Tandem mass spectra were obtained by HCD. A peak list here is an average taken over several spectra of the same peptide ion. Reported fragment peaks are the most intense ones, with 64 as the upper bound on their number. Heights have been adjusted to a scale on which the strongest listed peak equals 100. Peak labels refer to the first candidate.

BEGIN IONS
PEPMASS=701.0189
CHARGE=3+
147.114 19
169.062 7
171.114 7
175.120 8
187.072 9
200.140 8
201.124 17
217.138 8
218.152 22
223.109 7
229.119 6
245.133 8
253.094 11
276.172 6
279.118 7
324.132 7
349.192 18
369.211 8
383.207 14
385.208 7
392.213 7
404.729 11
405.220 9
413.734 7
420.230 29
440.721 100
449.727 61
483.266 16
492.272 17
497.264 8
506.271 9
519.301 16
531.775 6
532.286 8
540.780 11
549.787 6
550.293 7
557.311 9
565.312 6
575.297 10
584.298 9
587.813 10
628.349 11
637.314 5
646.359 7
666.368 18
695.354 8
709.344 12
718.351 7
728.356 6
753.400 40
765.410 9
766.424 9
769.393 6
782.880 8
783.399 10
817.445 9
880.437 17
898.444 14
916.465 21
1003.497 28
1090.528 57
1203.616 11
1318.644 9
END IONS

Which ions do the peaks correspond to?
{"y1 +K": 147.11, "y2 +A": 218.15, "y3 +M": 349.19, "y4 +A": 420.23, "y5 +V": 519.30, "y6 +F": 666.37, "y7 +S": 753.40, "y8 +Y": 916.47, "y9 +S": 1003.50, "y10 +S": 1090.53, "y11 +I": 1203.62, "y12 +D": 1318.64, "y13++ +H": 728.36, "b2 +EG": 187.07, "b6": 646.36, "b7++ +H": 392.21, "b8 +D": 898.44, "b8++": 449.73, "b9++ +I": 506.27, "b10++ +S": 549.79, "b13++ +SYS": 718.35, "y2-H2O": 200.14, "y2-NH3": 201.12, "b2-H2O": 169.06, "b4-NH3++": 223.11, "b5-H2O": 557.31, "b6-H2O": 628.35, "b7-H2O": 765.41, "b7-H2O++": 383.21, "b8-H2O": 880.44, "b8-H2O++": 440.72, "b9-H2O++": 497.26, "b10-H2O++": 540.78, "b11-H2O++": 584.30, "b13-H2O++": 709.34, "b14-H2O++": 782.88, "precursor-NH3+++": 695.35, "int VA": 171.11, "int DI": 229.12, "int HD": 253.09, "int FK": 276.17, "int AHD": 324.13, "int SFVA": 405.22, "b10++ isotope": 550.29, "b7-H2O isotope": 766.42}

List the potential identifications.
EGFKIAHDISSYSFVAMAK (99%)

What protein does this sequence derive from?
Enoyl-[acyl-carrier-protein] reductase [NADH] FabI (fabI, P0AEK4), residues 111 to 129.

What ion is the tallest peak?
The ion at m/z 440.721 is b8-H2O++, corresponding to the first 8 residues (EGFKIAHD), charge 2+ after loss of water.

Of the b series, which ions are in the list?
b2, b6, b7, b8, b9, b10 and b13.